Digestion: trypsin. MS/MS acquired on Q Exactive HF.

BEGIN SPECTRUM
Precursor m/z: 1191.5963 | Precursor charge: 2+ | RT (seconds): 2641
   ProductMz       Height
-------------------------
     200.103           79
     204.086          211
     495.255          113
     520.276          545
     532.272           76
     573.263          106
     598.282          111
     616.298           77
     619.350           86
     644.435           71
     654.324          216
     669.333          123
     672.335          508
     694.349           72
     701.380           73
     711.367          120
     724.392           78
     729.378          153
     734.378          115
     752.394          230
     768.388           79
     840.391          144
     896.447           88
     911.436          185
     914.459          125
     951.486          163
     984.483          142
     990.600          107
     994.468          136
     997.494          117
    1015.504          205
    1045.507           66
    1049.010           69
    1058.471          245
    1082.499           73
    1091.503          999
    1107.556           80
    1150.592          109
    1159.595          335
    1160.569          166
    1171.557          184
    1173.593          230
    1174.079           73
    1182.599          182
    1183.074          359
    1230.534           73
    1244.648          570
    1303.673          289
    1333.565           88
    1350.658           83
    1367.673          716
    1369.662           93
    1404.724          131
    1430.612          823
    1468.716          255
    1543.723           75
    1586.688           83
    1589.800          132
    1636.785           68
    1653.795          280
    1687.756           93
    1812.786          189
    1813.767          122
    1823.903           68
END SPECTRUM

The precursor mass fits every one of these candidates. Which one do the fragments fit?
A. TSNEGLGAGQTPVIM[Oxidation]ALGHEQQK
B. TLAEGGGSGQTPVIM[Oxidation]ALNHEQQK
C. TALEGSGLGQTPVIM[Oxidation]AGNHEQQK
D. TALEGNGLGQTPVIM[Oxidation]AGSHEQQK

Candidate C.

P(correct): 90%
Assigned peaks: 1367.67 (y12), 1183.07 (p-NH3(2+)), 1159.60 (p-CH4SO(2+)), 1303.67 (y12-CH4SO), 1653.80 (y15), 1468.72 (y13), 1058.47 (y9), 1015.50 (b11), 911.44 (y8), 1171.56 (y10), 1182.60 (p-H2O(2+)), 729.38 (b8), 840.39 (y7), 984.48 (y19(2+)), 994.47 (y9-CH4SO), 1589.80 (y15-CH4SO), 1404.72 (y13-CH4SO), 914.46 (b10), 669.33 (y5), 711.37 (b8-H2O), 997.49 (b11-H2O), 598.28 (b7-H2O), 896.45 (b10-H2O), 1350.66 (y12-NH3), 1107.56 (y10-CH4SO), 768.39 (b9-H2O), 616.30 (b7), 532.27 (y4), 701.38 (a8), 1049.01 (y20(2+)), 1636.79 (y15-NH3), 1823.90 (y17), 1045.51 (b21-H2O(2+))